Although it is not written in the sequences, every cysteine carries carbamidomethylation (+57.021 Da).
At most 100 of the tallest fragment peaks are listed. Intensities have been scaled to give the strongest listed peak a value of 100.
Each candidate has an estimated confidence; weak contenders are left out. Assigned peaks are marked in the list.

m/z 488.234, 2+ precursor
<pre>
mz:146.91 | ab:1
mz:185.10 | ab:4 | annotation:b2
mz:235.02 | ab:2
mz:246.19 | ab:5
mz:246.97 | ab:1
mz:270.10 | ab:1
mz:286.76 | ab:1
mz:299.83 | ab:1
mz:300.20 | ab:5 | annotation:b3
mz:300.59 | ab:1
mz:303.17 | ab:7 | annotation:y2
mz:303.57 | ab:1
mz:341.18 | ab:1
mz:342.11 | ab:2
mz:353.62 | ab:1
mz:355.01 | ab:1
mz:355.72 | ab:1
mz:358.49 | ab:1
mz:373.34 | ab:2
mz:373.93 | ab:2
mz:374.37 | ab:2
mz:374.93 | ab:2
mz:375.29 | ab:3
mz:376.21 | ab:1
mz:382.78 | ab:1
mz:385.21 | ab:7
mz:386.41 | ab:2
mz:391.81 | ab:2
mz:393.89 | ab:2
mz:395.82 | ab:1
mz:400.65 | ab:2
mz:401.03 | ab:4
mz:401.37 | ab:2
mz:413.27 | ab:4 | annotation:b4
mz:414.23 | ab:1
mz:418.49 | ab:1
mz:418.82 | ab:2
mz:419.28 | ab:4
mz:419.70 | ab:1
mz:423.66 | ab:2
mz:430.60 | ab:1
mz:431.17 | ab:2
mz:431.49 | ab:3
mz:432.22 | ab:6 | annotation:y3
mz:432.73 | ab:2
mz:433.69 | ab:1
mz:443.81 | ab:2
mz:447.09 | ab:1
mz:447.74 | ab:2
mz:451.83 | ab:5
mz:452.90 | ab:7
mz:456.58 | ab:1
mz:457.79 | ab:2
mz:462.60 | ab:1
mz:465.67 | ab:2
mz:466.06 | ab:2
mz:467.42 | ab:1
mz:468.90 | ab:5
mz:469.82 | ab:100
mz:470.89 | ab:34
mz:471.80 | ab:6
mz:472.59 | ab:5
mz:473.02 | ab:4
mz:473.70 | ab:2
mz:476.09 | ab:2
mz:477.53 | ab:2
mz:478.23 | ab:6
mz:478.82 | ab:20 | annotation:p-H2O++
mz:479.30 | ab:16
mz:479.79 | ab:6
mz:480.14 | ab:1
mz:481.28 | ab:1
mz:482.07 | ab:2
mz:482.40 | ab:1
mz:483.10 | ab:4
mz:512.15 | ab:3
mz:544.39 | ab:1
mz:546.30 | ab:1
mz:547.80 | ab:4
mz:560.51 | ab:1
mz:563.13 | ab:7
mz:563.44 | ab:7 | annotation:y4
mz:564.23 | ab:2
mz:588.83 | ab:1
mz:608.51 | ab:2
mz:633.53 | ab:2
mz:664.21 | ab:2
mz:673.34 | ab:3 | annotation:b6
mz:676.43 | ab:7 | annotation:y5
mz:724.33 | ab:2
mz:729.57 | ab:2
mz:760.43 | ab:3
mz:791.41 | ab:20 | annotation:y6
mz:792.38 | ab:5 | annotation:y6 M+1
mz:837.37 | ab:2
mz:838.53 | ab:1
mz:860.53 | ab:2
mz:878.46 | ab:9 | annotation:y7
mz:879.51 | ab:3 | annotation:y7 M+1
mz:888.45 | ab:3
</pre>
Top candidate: PSDIMEQR, secure, 99%
Mods: none | Elemental formula: C39H66N12O15S | Cleavages seen: 6 of 7 | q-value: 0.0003 | Measured neutral mass: 974.453 Da

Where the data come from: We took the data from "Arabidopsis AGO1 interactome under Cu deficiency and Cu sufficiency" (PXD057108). The sample comes from Arabidopsis thaliana. Experimental condition: strain: Col-0; material: seedlings; time: 12 days growth; extract: Strep-Tactin affinity purification of TST-AGO1 complexes. Protein cleavage by trypsin. The instrument was Orbitrap Fusion, and the fragmentation method was CID. Fragments were measured at unit resolution, so match them within 0.5 m/z.